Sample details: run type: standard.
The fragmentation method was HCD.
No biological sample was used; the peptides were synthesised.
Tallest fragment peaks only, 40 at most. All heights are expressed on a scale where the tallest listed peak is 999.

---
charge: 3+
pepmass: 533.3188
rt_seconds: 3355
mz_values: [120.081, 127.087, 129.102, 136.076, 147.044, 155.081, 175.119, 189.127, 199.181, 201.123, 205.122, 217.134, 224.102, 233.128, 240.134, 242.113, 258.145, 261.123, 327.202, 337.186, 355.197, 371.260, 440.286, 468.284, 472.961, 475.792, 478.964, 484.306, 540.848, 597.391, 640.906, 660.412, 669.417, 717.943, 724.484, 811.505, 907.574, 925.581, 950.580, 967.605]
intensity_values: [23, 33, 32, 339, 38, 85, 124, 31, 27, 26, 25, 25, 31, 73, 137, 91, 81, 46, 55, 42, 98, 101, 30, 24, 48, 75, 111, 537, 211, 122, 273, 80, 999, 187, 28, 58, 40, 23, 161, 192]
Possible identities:
  YPGSLIPEALRLLR 0.99
Modifications: none | Chemical formula: C74H124N20O19 | Calculated monoisotopic mass: 1596.9352 Da | Precursor mass error: -0.4 ppm | Order not fixed by the main ion series: P7-E8, A9-L13
Identified fragments: 127.09 -> int. PG-CO, 136.08 -> immonium Y, 155.08 -> int. PG, 175.12 -> y1, 201.12 -> int. SL, 224.10 -> int. PGS-H2O, 233.13 -> a2, 240.13 -> int. GSL-H2O, 242.11 -> int. PGS, 258.15 -> int. GSL, 261.12 -> b2, 355.20 -> int. PGSL, 371.26 -> y6++, 468.28 -> int. PGSLI, 475.79 -> y8-NH3++, 478.96 -> y13+++, 484.31 -> y8++, 540.85 -> y9++, 597.39 -> y10++, 640.91 -> y11++, 660.41 -> y12-H2O++, 669.42 -> y12++, 717.94 -> y13++, 724.48 -> y6-NH3, 950.58 -> y8-NH3, 967.61 -> y8